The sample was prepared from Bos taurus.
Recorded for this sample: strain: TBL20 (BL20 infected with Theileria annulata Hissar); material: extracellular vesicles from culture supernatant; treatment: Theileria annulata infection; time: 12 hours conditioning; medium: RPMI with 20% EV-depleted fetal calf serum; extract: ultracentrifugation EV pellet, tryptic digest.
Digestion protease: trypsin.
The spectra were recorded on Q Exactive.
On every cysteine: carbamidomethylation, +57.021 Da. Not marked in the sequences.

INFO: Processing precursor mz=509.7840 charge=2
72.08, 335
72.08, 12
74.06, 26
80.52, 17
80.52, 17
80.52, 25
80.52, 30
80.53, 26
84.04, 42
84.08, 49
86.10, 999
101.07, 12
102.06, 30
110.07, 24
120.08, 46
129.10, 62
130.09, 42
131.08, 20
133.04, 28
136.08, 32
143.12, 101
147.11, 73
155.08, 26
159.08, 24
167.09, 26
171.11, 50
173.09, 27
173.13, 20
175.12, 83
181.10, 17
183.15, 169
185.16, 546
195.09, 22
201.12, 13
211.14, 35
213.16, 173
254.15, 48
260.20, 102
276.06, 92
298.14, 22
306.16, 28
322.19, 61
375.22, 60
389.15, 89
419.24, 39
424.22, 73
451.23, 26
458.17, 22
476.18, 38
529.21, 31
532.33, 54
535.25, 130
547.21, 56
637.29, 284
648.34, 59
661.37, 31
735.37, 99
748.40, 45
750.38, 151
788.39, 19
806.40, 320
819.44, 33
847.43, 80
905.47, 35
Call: IVASICDLK (confidence 0.65) or IVASLCDLK (confidence 0.30)
Measured neutral mass: 1017.553 Da
Fragment annotation (top candidate):
147.11	y1 +K
260.20	y2 +L
375.22	y3 +D
535.25	y4 +C
648.34	y5 +I
735.37	y6 +S
806.40	y7 +A
905.47	y8 +V
213.16	b2 +IV
129.10	y1-H2O
130.09	y1-NH3
788.39	y7-H2O
185.16	a2
131.08	internal-AS-CO
159.08	internal-AS
173.13	internal-SI-CO
201.12	internal-SI
276.06	internal-CD
389.15	internal-ICD
476.18	internal-SICD
72.08	immonium V
84.08	immonium K-NH3
86.10	immonium L/I
133.04	immonium C(cam)
Probably mixed in: VAPLGEEFR (2+, m/z 509.27): b2 171.11, y1 175.12, y2 322.19, y3 451.23, y5 637.29, y6 750.38, y7 847.43